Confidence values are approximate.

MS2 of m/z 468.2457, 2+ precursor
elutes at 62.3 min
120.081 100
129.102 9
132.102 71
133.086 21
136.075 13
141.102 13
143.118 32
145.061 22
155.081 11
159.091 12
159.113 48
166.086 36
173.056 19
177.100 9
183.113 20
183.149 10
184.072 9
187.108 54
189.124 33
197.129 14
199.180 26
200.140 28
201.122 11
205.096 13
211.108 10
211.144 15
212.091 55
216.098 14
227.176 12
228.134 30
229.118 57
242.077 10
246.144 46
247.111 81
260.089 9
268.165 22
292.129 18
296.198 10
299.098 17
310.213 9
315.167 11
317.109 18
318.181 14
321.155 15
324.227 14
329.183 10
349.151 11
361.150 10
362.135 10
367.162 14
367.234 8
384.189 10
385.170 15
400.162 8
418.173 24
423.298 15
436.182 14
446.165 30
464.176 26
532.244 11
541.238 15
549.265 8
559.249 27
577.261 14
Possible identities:
1. DGSGFLINL (secure)
Precursor mass error: +0.9 ppm
Intensity explained: 40%
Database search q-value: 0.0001
Protein: Elongation factor 2 (Eef2, P58252)
Precursor neutral mass: 934.477 Da
Termini: one end was not made by the enzyme
Peaks accounted for:
120.081 Imm-F
132.102 y1
229.118 y2-NH3
246.144 y2
446.165 b5-H2O
228.134 y2-H2O
559.249 b6-H2O
464.176 b5
145.061 a2
173.056 b2
317.109 b4
292.129 int(SGF)
299.098 b4-H2O
436.182 a5
318.181 int(GFL)
577.261 b6
349.151 int(GSGF)
242.077 b3-H2O
260.089 b3
549.265 a6

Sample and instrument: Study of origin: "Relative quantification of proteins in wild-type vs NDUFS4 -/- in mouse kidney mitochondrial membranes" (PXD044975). Sample: Mus musculus. Experimental condition: material: kidney mitochondrial membranes; genotype: Ndufs4 knockout (-/-); health: Leigh syndrome model; time: age 4-5 weeks. Digestion of the proteins employed trypsin. The instrument was Q Exactive HF, and the fragmentation method was HCD.